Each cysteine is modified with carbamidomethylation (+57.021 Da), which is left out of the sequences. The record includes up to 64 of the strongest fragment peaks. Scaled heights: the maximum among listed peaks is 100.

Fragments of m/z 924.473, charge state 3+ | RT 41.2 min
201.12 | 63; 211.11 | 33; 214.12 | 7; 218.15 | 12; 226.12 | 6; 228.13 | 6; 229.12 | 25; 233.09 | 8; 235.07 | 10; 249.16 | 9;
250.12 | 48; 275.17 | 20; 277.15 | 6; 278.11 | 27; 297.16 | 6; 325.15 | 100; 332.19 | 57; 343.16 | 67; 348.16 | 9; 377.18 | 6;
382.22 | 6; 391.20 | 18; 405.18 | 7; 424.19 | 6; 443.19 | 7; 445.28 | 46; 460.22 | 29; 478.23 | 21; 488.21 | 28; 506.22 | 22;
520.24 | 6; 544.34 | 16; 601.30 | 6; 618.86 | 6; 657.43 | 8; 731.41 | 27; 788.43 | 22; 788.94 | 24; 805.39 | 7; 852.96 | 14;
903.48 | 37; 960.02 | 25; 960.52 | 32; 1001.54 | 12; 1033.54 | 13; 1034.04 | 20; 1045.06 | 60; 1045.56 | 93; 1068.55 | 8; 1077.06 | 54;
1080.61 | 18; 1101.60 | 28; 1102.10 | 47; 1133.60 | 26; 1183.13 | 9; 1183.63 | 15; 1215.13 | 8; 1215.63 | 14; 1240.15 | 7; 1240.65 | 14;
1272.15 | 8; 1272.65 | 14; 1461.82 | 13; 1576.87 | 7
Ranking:
1. EVNYLSM[Oxidation]LTENPQRPYYLVLGGAK: 99%
Modifications: oxidation on M7
Formula: C125H195N31O38S
Calculated mass: 2770.4000 Da
Share of listed intensity explained: 95%
Bonds covered: 18 of 23
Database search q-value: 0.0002
Peak annotations: 201.12 a2, 211.11 b2-H2O, 214.12 VN internal, 218.15 y2, 226.12 PQ internal, 228.13 LGG internal, 229.12 b2, 235.07 SM[Oxidation] internal, 249.16 YL-CO internal, 250.12 NY-CO internal, 275.17 y3, 277.15 YL internal, 278.11 NY internal, 325.15 b3-H2O, 332.19 y4, 343.16 b3, 348.16 LSM[Oxidation] internal, 377.18 VNY internal, 382.22 PQR internal, 391.20 NYL internal, 424.19 PYY internal, 445.28 y5, 478.23 a4, 488.21 b4-H2O, 506.22 b4, 544.34 y6, 601.30 b5-H2O, 618.86 y11²⁺, 657.43 y7, 731.41 y13²⁺, 788.43 y14²⁺, 788.94 y14²⁺ M+1, 852.96 y15²⁺, 903.48 y16²⁺, 960.02 y17²⁺, 960.52 y17²⁺ M+1, 1001.54 y18-CH4SO²⁺, 1033.54 y18²⁺, 1034.04 y18²⁺ M+1, 1045.06 y19-CH4SO²⁺, 1045.56 y19-CH4SO²⁺ M+1, 1068.55 y19-NH3²⁺, 1077.06 y19²⁺, 1080.61 y10, 1101.60 y20-CH4SO²⁺, 1102.10 y20-CH4SO²⁺ M+1, 1133.60 y20²⁺, 1183.13 y21-CH4SO²⁺, 1183.63 y21-CH4SO²⁺ M+1, 1215.13 y21²⁺, 1215.63 y21²⁺ M+1, 1240.15 y22-CH4SO²⁺, 1240.65 y22-CH4SO²⁺ M+1, 1272.15 y22²⁺, 1272.65 y22²⁺ M+1, 1461.82 y13

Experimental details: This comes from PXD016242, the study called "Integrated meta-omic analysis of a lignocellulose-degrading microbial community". Recorded for this sample: organism: SEM1b microbial consortium (Ruminiclostridium thermocellum, Coprothermobacter proteolyticus, Methanothermobacter thermautotrophicus and others); material: cells from culture; medium: spruce cellulose medium; time: 13 h. enzyme=trypsin. Instrument: Q Exactive (fragmentation by HCD).